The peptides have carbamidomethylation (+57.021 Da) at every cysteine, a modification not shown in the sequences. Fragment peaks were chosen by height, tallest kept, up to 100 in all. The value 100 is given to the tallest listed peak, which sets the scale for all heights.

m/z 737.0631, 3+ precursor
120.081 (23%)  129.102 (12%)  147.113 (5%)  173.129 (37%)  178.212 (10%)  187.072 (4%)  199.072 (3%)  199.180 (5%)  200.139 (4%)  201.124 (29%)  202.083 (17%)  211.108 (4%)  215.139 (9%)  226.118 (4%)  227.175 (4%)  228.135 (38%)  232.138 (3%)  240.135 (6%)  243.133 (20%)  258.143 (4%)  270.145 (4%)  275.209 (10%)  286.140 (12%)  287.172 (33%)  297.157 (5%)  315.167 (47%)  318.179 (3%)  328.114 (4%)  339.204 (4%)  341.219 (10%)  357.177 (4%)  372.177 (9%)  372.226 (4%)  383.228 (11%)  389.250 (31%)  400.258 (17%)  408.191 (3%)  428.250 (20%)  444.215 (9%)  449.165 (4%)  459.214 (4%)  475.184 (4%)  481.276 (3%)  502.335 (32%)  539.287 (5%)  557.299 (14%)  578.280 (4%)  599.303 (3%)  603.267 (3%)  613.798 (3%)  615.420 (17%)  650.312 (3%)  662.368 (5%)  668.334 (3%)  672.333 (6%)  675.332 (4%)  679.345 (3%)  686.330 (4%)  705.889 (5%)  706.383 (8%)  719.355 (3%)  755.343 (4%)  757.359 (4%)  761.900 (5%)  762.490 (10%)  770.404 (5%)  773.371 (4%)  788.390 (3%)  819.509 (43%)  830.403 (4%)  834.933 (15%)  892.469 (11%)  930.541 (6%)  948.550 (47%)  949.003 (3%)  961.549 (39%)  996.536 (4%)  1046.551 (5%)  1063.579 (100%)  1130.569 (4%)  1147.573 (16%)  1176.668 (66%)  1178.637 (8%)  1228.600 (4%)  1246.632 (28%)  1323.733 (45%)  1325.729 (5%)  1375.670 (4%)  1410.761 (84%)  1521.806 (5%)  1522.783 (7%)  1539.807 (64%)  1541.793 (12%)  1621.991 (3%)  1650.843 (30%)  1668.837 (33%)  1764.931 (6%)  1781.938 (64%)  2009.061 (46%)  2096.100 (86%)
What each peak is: 147.11 = y1 +K, 275.21 = y2 +K, 389.25 = y3 +N, 502.34 = y4 +L, 615.42 = y5 +L, 762.49 = y6 +F, 819.51 = y7 +G, 948.55 = y8 +E, 1063.58 = y9 +D, 1176.67 = y10 +L, 1323.73 = y11 +F, 662.37 = y11++, 1410.76 = y12 +S, 705.89 = y12++, 1539.81 = y13 +E, 770.40 = y13++, 1668.84 = y14 +E, 834.93 = y14++, 1781.94 = y15 +L, 2009.06 = y18 +GGL, 2096.10 = y19 +S, 201.12 = b2 +IS, 258.14 = b3 +G, 315.17 = b4 +G, 428.25 = b5 +L, 129.10 = y1-H2O, 372.23 = y3-NH3, 930.54 = y8-H2O, 1046.55 = y9-NH3, 1521.81 = y13-H2O, 1522.78 = y13-NH3, 761.90 = y13-NH3++, 1650.84 = y14-H2O, 240.14 = b3-H2O, 297.16 = b4-H2O, 173.13 = a2, 287.17 = a4, 400.26 = a5, 187.07 = int. EG, 199.18 = int. LL-CO, 200.14 = int. LN-CO, 202.08 = int. SGG, 215.14 = int. LE-CO, 227.18 = int. LL, 228.14 = int. LN, 243.13 = int. LE, 318.18 = int. GFL, 341.22 = int. LLN, 372.18 = int. LEE, 449.17 = int. DEGF, 120.08 = Imm-F
Peptide: ISGGLLEESFLDEGFLLNKK
Chance of being right: 99%
Modified residues: none
Precursor error: -0.1 ppm
Matched intensity: 80%
Cleavages seen: 19 of 19
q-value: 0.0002
Observed mass: 2208.167 Da
Order not shown by the fragments: none

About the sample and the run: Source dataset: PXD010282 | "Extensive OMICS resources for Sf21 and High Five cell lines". Species listed for the study: Spodoptera frugiperda and Trichoplusia ni. The sample: strain: High Five; material: cells; extract: tryptic peptides, high pH reversed-phase prefractionated; method: MaxQuant Andromeda peak list, HCD FTMS. Digestion: trypsin. Where isotope peaks gave a fragment's charge, it was converted to its singly charged m/z.